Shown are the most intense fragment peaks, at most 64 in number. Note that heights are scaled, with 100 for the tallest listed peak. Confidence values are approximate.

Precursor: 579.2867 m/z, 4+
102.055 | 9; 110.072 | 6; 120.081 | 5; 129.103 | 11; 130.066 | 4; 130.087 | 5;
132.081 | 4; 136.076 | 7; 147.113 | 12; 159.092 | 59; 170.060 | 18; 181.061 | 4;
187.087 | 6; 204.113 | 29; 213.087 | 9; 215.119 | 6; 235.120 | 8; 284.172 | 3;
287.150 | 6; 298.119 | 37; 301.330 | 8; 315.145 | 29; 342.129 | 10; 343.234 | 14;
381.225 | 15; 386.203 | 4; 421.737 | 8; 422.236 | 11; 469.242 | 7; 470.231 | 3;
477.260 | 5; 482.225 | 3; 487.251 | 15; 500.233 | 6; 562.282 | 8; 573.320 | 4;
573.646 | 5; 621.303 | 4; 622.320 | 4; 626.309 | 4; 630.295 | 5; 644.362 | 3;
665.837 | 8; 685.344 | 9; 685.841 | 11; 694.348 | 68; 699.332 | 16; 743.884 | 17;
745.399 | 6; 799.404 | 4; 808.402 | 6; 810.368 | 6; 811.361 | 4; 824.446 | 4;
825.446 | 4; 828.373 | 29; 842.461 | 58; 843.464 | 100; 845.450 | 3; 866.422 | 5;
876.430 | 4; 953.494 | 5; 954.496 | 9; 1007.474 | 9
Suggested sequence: KQETPDEVGSQRFSVNMPHK (confidence 99%)
Modified residues: none
Molecular formula: C98H156N30O33S
Theoretical neutral mass: 2313.1172 Da
Backbone bonds with an ion: 11 of 19
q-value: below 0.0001
Species: Mus musculus
Measured neutral mass: 2313.118 Da
Explained peaks: 102.055 = immonium E, 110.072 = immonium H, 120.081 = b2-H2O^2, 129.103 = y1-H2O, 130.087 = y1-NH3, 147.113 = y1, 284.172 = y2, 342.129 = internal PDE, 381.225 = y3, 386.203 = b3, 469.242 = b4-H2O, 487.251 = b4, 622.320 = y10^2, 626.309 = y5, 665.837 = y11^2, 685.344 = y12-H2O^2, 685.841 = y12-NH3^2, 694.348 = y12^2, 699.332 = b6, 743.884 = y13^2, 799.404 = y14-H2O^2, 808.402 = y14^2, 810.368 = b7-H2O, 828.373 = b7, 1007.474 = b18-NH3^2

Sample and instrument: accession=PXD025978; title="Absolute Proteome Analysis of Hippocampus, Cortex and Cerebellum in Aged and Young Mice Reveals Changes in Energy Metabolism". In terms of species, the sample is from Mus musculus. Conditions of this sample: strain: C57BL/10J; extract: SDS lysate, MED FASP LysC and trypsin digest. Proteins were cut into peptides with trypsin. Instrument = Q Exactive HF; fragmentation = HCD.